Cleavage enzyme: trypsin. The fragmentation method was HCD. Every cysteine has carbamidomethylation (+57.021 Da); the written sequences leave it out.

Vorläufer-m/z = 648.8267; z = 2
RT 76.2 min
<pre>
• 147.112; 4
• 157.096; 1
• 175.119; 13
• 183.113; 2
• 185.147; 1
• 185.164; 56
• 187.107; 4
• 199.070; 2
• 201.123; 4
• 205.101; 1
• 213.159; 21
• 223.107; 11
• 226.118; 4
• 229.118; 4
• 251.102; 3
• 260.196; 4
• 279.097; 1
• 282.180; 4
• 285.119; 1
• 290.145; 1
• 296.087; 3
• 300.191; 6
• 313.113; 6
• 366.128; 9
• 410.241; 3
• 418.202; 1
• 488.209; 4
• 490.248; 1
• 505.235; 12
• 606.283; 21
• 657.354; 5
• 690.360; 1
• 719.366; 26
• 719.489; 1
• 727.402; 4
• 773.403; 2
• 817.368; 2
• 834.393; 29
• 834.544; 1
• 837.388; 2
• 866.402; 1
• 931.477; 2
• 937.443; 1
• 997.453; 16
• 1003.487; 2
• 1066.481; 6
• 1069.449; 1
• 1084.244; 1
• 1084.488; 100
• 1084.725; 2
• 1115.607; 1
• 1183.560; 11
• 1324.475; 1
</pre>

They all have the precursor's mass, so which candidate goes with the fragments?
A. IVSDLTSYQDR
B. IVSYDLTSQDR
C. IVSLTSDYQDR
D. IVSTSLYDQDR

B, i.e. IVSYDLTSQDR.

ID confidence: very high, 99%
Labelled peaks: 175.12 -> y1, 185.16 -> a2, 187.11 -> int VS, 201.12 -> int DL-CO, 213.16 -> b2, 223.11 -> int SY-CO, 229.12 -> int DL, 251.10 -> int SY, 279.10 -> int YD, 282.18 -> b3-H2O, 290.15 -> y2, 300.19 -> b3, 366.13 -> int SYD, 418.20 -> y3, 488.21 -> y4-NH3, 505.24 -> y4, 606.28 -> y5, 719.37 -> y6, 817.37 -> y7-NH3, 834.39 -> y7, 997.45 -> y8, 1066.48 -> y9-H2O, 1084.49 -> y9, 1183.56 -> y10